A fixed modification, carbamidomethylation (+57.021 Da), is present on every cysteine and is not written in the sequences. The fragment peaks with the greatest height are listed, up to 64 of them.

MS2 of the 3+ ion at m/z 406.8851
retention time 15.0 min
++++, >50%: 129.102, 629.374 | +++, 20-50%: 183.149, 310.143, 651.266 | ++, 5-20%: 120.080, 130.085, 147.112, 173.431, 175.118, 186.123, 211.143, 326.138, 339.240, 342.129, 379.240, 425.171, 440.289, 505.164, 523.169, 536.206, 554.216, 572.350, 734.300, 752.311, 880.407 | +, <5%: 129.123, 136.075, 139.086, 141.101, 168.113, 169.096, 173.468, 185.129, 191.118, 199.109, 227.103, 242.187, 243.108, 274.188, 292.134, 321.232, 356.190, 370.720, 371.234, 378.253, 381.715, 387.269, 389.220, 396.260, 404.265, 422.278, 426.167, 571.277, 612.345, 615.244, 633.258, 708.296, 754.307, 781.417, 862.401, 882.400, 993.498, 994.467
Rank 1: KPIKTPEDM(+31.99)K (confidence 90%)
Chemical formula: C52H91N13O18S
Calculated monoisotopic mass: 1217.6326 Da
Intensity explained: 52%
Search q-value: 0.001
Protein match: Bacterial extracellular solute-binding protein, family 7 (HMPREF0397_0438, D5RB53)
Organism: Fusobacterium nucleatum
Neutral mass: 1217.633 Da
Fragment assignments: y1-H2O (129.102) | y5 (651.266) | y2 (310.143) | y3 (425.171) | y6 (752.311) | y7 (880.407) | y1 (147.112) | internal-PED (342.129) | y4 (554.216) | internal-PIKT (440.289) | y5 2+ (326.138) | b3 (339.240) | y4-H2O (536.206) | y6-H2O (734.300) | y1-NH3 (130.085) | internal-PEDM(+31.99) (505.164) | y5-H2O (633.258) | b3-H2O (321.232) | y7-H2O (862.401) | y2-H2O (292.134) | y8 (993.498)

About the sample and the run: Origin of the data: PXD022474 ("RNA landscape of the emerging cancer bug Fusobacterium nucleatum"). The origin of the sample is Fusobacterium nucleatum subsp. nucleatum ATCC 23726. Experimental condition: strain: ATCC 23726. Digestion of the proteins employed trypsin. How were the spectra acquired? On Orbitrap Fusion, using HCD.